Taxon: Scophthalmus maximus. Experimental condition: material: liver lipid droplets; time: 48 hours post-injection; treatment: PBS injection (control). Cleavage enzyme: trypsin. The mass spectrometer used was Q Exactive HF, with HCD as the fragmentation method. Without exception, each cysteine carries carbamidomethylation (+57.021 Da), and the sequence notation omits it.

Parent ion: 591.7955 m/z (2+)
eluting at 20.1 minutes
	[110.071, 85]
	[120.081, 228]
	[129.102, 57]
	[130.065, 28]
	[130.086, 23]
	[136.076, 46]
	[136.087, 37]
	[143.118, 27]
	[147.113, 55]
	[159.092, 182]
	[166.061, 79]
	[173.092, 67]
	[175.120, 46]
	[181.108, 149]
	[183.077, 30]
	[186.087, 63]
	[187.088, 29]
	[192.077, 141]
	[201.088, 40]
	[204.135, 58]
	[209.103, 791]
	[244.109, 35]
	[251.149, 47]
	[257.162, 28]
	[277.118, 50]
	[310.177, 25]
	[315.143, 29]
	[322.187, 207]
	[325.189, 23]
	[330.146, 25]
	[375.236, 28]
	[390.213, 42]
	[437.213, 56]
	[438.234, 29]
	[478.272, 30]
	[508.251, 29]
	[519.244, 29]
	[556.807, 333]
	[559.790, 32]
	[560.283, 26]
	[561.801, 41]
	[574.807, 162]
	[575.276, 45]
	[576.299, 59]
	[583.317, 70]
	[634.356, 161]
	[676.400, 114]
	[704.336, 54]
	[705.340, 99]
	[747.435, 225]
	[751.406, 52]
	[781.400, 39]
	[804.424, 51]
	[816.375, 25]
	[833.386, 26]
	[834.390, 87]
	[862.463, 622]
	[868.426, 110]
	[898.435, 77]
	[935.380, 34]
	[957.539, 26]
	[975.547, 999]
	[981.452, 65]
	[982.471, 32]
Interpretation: GGAVM(+15.99)TEFQVK
Confidence: fairly high, 90%
Could also be: none close
Mods: oxidation on M5; Calculated mass: 1181.5751 Da; Precursor error: +1.2 ppm; Matched intensity: 8%; Observed mass: 1181.576 Da
Explained peaks:
ion	m/z
y1	147.113
y6	751.406
y7	898.435
b3	186.087
y1-H2O	129.102
y1-NH3	130.086
imm. F	120.081